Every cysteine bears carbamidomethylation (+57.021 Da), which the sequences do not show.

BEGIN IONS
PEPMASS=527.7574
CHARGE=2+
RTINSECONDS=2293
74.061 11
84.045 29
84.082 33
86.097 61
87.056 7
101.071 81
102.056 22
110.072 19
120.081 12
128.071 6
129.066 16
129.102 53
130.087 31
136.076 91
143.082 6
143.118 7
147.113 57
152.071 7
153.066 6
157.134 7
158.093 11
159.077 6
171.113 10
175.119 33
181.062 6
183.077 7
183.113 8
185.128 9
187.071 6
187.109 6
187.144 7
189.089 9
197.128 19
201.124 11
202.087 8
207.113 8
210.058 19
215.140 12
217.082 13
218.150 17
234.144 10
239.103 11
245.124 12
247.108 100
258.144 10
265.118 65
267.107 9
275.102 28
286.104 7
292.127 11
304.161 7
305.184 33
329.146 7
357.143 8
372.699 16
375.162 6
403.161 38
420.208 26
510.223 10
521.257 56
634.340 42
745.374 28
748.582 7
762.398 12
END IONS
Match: EYQLTDSAK
Confidence: 99%
Theoretical neutral mass: 1053.4979 Da | Mass error: +2.3 ppm | Backbone bonds with an ion: 7 of 8 | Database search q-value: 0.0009 | Observed mass: 1053.500 Da | Residues whose order the peaks leave open: E1-Y2
Marked peaks: immonium T 74.061, immonium E-18 84.045, immonium K-17 84.082, immonium L/I 86.097, immonium Q 101.071, a(1) 102.056, y(1)-18 129.102, y(1)-17 130.087, immonium Y 136.076, y(1) 147.113, int SA 159.077, int LT-28 187.144, int TD-28 189.089, int LT-18 197.128, y(2)-17 201.124, int LT 215.140, int TD 217.082, y(2) 218.150, a(2) 265.118, b(2)-18 275.102, int YQ 292.127, y(3) 305.184, y(7)-18^2 372.699, b(3)-18 403.161, y(4) 420.208, y(5) 521.257, y(6) 634.340, y(7)-17 745.374, y(7) 762.398

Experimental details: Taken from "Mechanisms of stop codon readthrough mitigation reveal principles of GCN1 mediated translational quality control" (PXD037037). Organisms in this study: Caenorhabditis elegans and Homo sapiens. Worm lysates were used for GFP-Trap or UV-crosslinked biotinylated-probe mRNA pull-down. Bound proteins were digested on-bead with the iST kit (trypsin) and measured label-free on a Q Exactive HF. Peptides were generated by digestion with trypsin. Instrument: Q Exactive HF; fragmentation: HCD.